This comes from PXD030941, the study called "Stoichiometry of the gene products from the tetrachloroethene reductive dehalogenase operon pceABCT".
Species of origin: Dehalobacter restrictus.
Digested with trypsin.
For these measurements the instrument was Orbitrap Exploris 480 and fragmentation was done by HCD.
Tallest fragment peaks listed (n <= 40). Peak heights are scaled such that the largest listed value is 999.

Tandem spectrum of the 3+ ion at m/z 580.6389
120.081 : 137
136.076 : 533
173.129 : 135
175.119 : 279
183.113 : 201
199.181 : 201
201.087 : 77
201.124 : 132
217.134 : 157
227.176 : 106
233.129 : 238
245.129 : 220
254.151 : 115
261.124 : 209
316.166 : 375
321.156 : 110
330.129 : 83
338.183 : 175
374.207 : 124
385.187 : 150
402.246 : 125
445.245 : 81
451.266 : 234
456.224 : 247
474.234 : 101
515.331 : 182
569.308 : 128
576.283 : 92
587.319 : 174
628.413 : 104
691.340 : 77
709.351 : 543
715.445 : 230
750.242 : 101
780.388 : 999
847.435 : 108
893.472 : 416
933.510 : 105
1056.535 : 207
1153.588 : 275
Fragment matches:
m/z 780.388: y6
m/z 709.351: y5
m/z 136.076: imm. Y
m/z 893.472: y7
m/z 316.166: internal APF
m/z 175.119: y1
m/z 1153.588: y9
m/z 233.129: internal PY-CO
m/z 451.266: y3
m/z 245.129: internal PF
m/z 261.124: internal PY
m/z 1056.535: y8
m/z 183.113: b2-H2O
m/z 338.183: y2
m/z 587.319: b6
m/z 217.134: internal PF-CO
m/z 120.081: imm. F
m/z 173.129: a2
m/z 201.124: b2
m/z 569.308: b6-H2O
m/z 374.207: internal PYL
m/z 254.151: b3-H2O
m/z 321.156: y2-NH3
m/z 847.435: b8
m/z 576.283: internal PFAPY
m/z 330.129: internal AEE
m/z 445.245: internal APYL
m/z 691.340: y5-H2O
m/z 201.087: internal AE
ID: ISAPFAPYLAEEIYR (0.99)
Mods: none
Molecular formula: C83H122N18O23
Calculated mass: 1738.8930 Da
Precursor mass error: +1.1 ppm
Cleavages seen: 9 of 14
From protein: Isoleucine--tRNA ligase (ileS, A0A857DG91)
Protein positions: 752-766
Neutral mass: 1738.895 Da
Order taken from the database: I1-S2, A3-A6